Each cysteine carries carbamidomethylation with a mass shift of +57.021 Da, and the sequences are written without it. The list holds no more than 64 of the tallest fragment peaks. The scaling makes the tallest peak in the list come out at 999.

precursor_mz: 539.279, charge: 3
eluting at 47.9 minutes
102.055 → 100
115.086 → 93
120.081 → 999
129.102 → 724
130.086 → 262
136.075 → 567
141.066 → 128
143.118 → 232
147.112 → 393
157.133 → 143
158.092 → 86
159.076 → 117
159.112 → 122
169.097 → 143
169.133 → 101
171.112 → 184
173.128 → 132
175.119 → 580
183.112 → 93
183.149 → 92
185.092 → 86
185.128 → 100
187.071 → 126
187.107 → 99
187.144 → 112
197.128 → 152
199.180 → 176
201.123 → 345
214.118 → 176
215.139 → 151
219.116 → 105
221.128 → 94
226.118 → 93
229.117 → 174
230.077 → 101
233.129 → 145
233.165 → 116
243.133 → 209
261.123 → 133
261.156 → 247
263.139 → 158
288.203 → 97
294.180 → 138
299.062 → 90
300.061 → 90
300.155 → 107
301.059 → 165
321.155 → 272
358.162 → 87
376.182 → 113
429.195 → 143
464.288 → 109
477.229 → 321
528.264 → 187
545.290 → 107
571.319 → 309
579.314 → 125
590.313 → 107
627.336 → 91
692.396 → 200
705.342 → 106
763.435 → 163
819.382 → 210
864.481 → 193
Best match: ADIEVVAVNDLTDNK
Estimated confidence: secure, 99%
Alternative assignments: -
Chemical formula: C68H114N18O27
Intensity explained: 29%
Backbone bonds with an ion: 12 of 14
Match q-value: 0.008
Observed mass: 1614.815 Da
Ion assignments: 102.055 (imm E) | 129.102 (y1-H2O) | 130.086 (y1-NH3) | 147.112 (y1) | 159.076 (a2) | 187.071 (b2) | 261.156 (y2) | 300.155 (b3) | 358.162 (DIE internal) | 376.182 (y3) | 429.195 (b4) | 477.229 (y4) | 528.264 (b5) | 590.313 (y5) | 627.336 (b6) | 705.342 (y6) | 819.382 (y7)

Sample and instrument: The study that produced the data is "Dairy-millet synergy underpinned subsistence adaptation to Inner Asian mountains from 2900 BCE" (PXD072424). Palaeoproteomic analysis of archaeological human dental calculus from a long-used mountain cemetery, spanning about 3000 BCE to 1400 CE. It traces dairy consumption, including the milk species, over time alongside isotope evidence for millet consumption. Each run is calculus from one individual, with one individual injected twice. Sample details: organism: Homo sapiens; material: dental calculus; extract: EDTA demineralization, FASP tryptic digest. Digestion was done with trypsin. These spectra were measured on Q Exactive HF.